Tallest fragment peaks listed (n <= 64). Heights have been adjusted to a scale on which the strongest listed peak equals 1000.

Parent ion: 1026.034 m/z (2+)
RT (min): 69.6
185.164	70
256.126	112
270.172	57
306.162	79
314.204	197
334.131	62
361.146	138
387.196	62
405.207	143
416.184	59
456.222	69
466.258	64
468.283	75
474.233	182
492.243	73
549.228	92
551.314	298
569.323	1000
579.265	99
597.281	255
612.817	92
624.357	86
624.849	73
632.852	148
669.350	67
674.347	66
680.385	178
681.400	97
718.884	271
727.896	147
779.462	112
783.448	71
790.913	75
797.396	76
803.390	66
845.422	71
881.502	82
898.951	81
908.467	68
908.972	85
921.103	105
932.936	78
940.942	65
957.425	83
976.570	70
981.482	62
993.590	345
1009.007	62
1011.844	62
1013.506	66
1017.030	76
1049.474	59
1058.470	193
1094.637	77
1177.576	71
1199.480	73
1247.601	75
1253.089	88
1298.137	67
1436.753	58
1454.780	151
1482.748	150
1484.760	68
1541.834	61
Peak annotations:
- a2, 185.164
- internal TPG, 256.126
- y3, 306.162
- b3, 314.204
- internal GFSL, 405.207
- internal PTPGL, 466.258
- y5-18, 492.243
- y6, 597.281
- b8, 779.462
- y8, 797.396
- y9, 957.425
- b10, 993.590
- precursor-18^2, 1017.030
- y10, 1058.470
- b11, 1094.637
- b14, 1454.780
Best hit: LVTPTPGLTLTC[Carbamidomethyl]TVSGFSLS 0.60 / LVTPTGPLTLTC[Carbamidomethyl]TVSGFSLS 0.25
These differ by one swap of neighbours.
Measured neutral mass: 2050.053 Da

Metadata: The sample comes from Homo sapiens. Recorded for this sample: strain: FreeStyle 293-F; material: cells; treatment: GIP (1-42); dose: 1 µM; time: 10 min. Proteins were proteolysed with trypsin.